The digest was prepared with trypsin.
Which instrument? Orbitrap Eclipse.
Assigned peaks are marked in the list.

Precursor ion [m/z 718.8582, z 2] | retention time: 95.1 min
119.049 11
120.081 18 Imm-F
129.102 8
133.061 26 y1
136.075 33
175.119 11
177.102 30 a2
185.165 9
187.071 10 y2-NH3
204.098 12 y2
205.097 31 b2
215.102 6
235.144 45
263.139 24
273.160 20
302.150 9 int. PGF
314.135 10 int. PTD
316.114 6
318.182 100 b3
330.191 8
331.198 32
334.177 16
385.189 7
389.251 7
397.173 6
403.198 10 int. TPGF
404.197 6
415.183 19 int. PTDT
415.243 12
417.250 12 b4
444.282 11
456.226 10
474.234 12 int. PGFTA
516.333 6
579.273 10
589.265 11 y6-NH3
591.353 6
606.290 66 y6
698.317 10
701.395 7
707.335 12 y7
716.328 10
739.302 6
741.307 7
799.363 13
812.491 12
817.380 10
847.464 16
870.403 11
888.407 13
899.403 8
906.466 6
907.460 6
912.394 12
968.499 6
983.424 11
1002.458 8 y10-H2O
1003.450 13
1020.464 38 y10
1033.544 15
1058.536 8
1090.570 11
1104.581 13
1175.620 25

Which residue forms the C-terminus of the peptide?
N (asparagine).

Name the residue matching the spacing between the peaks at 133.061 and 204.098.
Measured gap 71.037 versus residue mass 71.037: a match to alanine (A).

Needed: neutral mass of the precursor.
With 1.00728 as the proton mass, (m/z − 1.00728) × 2 = 1435.702 Da.

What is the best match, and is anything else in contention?
GFIVPTDTPGFTAN [99%]

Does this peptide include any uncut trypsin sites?
The peptide contains none.

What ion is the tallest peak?
m/z 318.182, ion b3, the first 3 residues (GFI), charge 1+.

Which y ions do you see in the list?
y1, y2, y6, y7 and y10.

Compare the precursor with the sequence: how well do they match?
The mass error is +2.4 ppm, as the calculated m/z is 718.8564.